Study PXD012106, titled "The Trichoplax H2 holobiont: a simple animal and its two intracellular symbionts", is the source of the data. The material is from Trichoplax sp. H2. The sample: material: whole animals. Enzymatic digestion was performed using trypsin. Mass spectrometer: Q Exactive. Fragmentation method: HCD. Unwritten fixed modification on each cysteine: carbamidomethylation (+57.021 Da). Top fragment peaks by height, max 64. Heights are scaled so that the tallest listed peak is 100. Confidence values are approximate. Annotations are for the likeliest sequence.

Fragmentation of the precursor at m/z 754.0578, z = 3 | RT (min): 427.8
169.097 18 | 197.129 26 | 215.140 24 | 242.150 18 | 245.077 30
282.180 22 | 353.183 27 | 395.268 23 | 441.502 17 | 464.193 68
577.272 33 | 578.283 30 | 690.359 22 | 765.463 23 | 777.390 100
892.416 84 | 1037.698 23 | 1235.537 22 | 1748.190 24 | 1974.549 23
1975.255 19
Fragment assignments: 464.193 [y3], 577.272 [y4], 690.359 [y5], 777.390 [y6], 892.416 [y7], 1235.537 [y10], 765.463 [b7], 353.183 [b3-18], 215.140 [a2], 169.097 [int(PA)], 242.150 [int(LQ)], 245.077 [int(DE)], 282.180 [int(PAI)]
Peptide candidates: {"ELQPAIIFIDEVDSLLCER": "fairly high, 90%"}
Modifications: only the fixed ones
Molecular formula: C100H162N24O33S
Theoretical neutral mass: 2259.1457 Da
Precursor error: +2.6 ppm
Backbone bonds with an ion: 7 of 18
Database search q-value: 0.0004
Measured neutral mass: 2259.152 Da
Residues whose order the peaks leave open: E1-I7, F8-I9, D10-V12, C17-R19